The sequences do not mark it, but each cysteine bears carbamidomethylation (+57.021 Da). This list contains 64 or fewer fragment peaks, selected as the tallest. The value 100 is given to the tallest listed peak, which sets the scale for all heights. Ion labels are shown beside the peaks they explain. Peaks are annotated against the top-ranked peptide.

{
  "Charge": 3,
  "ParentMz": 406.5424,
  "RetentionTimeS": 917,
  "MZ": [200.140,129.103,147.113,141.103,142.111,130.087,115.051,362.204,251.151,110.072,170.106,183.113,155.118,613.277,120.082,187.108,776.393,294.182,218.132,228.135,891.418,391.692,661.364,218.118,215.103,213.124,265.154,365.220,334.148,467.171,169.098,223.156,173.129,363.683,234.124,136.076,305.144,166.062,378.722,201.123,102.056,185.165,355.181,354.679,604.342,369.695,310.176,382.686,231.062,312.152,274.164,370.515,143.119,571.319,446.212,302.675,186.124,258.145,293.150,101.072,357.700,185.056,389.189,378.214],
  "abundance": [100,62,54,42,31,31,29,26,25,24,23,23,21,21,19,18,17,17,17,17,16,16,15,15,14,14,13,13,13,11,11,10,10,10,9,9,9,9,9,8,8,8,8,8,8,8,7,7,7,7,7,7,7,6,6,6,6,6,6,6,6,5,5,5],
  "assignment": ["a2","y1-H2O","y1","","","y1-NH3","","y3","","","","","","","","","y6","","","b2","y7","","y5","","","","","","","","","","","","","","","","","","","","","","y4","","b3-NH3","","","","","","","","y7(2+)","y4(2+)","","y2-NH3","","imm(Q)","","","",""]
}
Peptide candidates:
1. NIVDDGK[GG]SQK (very strong, 99%)
Molecular formula: C49H84N16O20
Theoretical neutral mass: 1216.6048 Da
Precursor error: +0.5 ppm
Explained intensity: 37%
Bonds covered: 7 of 9
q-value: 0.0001
Observed mass: 1216.605 Da
Order taken from the database: N1-I2, S8-Q9

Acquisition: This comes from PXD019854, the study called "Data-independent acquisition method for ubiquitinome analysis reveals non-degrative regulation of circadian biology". The sample under study is from Homo sapiens. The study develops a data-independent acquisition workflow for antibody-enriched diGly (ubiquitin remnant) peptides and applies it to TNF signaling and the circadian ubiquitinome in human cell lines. Conditions of this sample: strain: U2OS; material: cells; treatment: MG132 (proteasome inhibitor); dose: 10 µM; time: 4 h; medium: DMEM with 10% fetal bovine serum; extract: diGly (K-ε-GG) antibody enrichment; fraction: pool P1. Proteolytic enzyme: trypsin. The instrument was Q Exactive, and the fragmentation method was HCD.